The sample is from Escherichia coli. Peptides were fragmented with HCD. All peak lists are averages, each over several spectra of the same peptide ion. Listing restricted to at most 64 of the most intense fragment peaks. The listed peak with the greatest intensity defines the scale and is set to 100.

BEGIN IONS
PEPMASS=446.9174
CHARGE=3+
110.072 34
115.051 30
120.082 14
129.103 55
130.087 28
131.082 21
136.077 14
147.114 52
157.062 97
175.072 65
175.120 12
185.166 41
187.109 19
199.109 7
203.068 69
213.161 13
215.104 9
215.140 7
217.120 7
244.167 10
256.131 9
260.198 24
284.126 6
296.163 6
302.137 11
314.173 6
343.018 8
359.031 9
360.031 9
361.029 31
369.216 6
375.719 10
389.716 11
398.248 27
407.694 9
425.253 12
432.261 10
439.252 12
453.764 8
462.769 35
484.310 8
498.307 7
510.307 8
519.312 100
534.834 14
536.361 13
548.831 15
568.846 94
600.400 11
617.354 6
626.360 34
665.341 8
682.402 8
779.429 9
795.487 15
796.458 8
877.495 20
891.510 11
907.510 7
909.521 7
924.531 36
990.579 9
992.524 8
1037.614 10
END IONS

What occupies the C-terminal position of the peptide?
Lysine, i.e. K.

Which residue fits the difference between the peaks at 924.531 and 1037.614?
The distance between the peaks is 113.083, which fits the residue mass of leucine or isoleucine (L/I), 113.084.

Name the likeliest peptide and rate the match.
SDVIEIREHLK (confident)

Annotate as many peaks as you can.
110.072 is imm. H, 129.103 is y1-H2O, 130.087 is y1-NH3, 147.114 is y1, 175.072 is a2, 185.166 is internal VI-CO, 187.109 is internal DV-CO, 203.068 is b2, 213.161 is internal VI, 215.104 is internal DV, 260.198 is y2, 284.126 is b3-H2O, 302.137 is b3, 398.248 is y6++, 453.764 is y7-H2O++, 462.769 is y7++, 510.307 is y8-H2O++, 519.312 is y8++, 568.846 is y9++, 617.354 is y10-H2O++, 626.360 is y10++, 682.402 is y5, 795.487 is y6, 907.510 is y7-NH3, 924.531 is y7, 1037.614 is y8

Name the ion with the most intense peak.
Peak at m/z 519.312, assigned y8++: the last 8 residues (IEIREHLK), charge 2+.